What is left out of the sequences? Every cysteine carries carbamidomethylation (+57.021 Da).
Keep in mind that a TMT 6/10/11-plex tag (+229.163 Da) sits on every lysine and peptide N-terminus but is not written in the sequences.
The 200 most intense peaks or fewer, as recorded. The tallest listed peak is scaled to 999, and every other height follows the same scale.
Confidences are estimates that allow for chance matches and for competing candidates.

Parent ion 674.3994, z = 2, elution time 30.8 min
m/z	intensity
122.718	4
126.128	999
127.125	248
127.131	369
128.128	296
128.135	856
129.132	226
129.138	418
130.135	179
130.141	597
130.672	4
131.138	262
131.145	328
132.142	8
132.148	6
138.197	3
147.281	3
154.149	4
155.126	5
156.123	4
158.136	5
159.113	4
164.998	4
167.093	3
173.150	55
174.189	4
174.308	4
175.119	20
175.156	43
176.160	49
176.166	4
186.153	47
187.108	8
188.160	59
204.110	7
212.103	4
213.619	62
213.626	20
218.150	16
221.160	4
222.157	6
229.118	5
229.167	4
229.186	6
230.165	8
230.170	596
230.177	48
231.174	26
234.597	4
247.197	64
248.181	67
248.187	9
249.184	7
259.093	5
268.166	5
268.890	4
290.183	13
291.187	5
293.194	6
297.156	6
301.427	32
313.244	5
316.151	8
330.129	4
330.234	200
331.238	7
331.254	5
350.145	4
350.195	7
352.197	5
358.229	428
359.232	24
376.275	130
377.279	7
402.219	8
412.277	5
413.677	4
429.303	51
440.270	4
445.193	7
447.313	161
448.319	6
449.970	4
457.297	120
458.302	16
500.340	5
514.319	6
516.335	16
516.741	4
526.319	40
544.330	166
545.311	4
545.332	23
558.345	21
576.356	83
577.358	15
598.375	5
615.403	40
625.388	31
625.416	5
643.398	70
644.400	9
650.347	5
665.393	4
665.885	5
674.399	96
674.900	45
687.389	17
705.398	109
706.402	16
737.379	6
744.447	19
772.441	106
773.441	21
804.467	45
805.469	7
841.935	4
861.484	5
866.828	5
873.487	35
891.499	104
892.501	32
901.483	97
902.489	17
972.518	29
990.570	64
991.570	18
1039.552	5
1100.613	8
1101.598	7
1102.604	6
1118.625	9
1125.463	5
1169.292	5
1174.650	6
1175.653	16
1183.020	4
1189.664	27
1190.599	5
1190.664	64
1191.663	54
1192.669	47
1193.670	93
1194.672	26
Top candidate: QVSVEEAK
Conf.: 0.99
Alternatives: none
Theoretical neutral mass: 1346.7811 Da
Intensity explained: 87%
Bond coverage: 7 of 7
Protein match: Ras-related protein Ral-A (Rala, P63321)
Observed mass: 1346.784 Da
Interpreted peaks:
reporter 126.128
reporter 127.125
reporter 127.131
reporter 128.128
reporter 128.135
reporter 129.132
reporter 129.138
reporter 130.135
reporter 130.141
reporter 131.138
reporter 131.145
reporter iso1 132.142
reporter iso1 132.148
int(VS-CO) 159.113
int(VS) 187.108
int(VE) 229.118
cleaved tag 230.170
cleaved tag iso1 231.174
int(EE) 259.093
int(SVE) 316.151
int(EEA) 330.129
a1 330.234
a1 iso1 331.238
b1 358.229
b1 iso1 359.232
y1 376.275
y1 iso1 377.279
a2 429.303
b2-NH3 440.270
int(SVEE) 445.193
y2 447.313
y2 iso1 448.319
b2 457.297
b2 iso1 458.302
a3 516.335
b3-H2O 526.319
b3 544.330
b3 iso1 545.332
y3-H2O 558.345
y3 576.356
y3 iso1 577.358
a4 615.403
b4-H2O 625.388
b4 643.398
b4 iso1 644.400
precursor-H2O^2+ 665.393
precursor-NH3^2+ 665.885
precursor^2+ 674.399
precursor^2+ iso1 674.900
y4-H2O 687.389
y4 705.398
y4 iso1 706.402
a5 744.447
b5 772.441
b5 iso1 773.441
y5 804.467
y5 iso1 805.469
y6-H2O 873.487
y6 891.499
y6 iso1 892.501
b6 901.483
b6 iso1 902.489
b7 972.518
y7 990.570
y7 iso1 991.570

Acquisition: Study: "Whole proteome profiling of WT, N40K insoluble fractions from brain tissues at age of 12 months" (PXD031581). Organism of origin: Mus musculus. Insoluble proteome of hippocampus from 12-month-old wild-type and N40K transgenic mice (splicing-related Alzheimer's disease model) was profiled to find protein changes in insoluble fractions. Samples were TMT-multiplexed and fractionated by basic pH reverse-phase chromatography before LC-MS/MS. Sample conditions: run type: fraction series; material: hippocampus; time: 12 months of age; extract: RIPA-insoluble fraction (8 M urea, 2% SDS); tmt mix: wild type and N40K transgenic; fraction: 32. Proteins were subjected to digestion with trypsin. The instrument in this experiment was Q Exactive HF; ions were fragmented by HCD.